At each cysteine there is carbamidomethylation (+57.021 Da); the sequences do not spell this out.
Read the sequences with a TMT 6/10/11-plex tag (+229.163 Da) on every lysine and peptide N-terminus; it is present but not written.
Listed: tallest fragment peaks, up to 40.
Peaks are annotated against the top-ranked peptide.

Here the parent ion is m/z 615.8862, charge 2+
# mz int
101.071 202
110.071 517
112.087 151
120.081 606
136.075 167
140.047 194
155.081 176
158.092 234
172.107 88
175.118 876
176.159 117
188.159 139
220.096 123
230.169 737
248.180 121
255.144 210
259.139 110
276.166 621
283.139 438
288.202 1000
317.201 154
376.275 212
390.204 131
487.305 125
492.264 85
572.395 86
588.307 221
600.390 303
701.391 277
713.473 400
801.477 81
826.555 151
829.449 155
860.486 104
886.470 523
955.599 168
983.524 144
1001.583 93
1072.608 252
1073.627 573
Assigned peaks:
175.118	y(1) +R
276.166	y(2) +T
801.477	y(7)
317.201	b(1) +S
487.305	b(3) +LG
600.390	b(4) +I
713.473	b(5) +L
826.555	b(6) +I
955.599	b(7) +E
158.092	y(1)-17
259.139	y(2)-17
572.395	a(4)
112.087	immonium R-17
230.169	cleaved tag
Best hit: SLGILIETR, 0.99
Modifications: only the fixed ones | Monoisotopic mass: 1229.7546 Da | Mass error: +2.6 ppm | Explained intensity: 38% | Backbone bonds with an ion: 8 of 8 | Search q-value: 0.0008 | Protein's organism: Nematostella vectensis

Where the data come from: Sample source (organism): Nematostella vectensis. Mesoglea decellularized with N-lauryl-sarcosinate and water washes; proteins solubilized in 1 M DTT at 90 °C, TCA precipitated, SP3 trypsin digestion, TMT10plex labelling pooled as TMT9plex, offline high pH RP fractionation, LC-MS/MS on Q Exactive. Sample details: material: decellularized mesoglea (extracellular matrix). Protease: trypsin. The instrument in this experiment was Q Exactive.